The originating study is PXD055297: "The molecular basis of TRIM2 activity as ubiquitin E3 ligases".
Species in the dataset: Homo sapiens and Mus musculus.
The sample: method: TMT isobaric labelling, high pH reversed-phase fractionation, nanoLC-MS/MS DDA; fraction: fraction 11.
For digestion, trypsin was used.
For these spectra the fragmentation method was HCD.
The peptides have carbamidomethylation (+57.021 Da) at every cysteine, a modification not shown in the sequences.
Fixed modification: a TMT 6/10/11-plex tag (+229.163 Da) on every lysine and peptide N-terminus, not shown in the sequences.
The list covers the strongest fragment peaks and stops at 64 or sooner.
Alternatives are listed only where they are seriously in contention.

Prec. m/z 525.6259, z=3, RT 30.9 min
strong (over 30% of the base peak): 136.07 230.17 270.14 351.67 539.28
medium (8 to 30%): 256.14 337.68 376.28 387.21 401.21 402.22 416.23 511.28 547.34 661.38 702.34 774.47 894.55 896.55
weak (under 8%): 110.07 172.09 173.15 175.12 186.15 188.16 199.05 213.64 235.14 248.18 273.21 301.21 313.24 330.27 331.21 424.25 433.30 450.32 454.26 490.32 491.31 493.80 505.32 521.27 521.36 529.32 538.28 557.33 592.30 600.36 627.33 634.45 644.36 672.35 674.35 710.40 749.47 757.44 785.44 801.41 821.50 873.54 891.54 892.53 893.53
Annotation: y1 376.28, y2 490.32, y3 547.34, y4 661.38, y5 774.47, y6 873.54, b2 402.22, b3 539.28, b3++ 270.14, b4 702.34, b4++ 351.67, b5 801.41, b5++ 401.21, y4-NH3 644.36, y5-NH3 757.44, b3-H2O 521.27, a3 511.28, a4 674.35, imm(H) 110.07, imm(Y) 136.07, cleaved tag 230.17
Peptide: GDHYVLNGNK (prob. 99%)
Modified residues: only the fixed ones
Elemental formula: C64[13C]8H113N17[15N]2O20
Error: -3.8 ppm
Intensity explained: 69%
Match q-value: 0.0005
Protein match: Isovaleryl-CoA dehydrogenase, mitochondrial (Ivd, Q9JHI5)
Protein's organism: Mus musculus
Observed mass: 1573.856 Da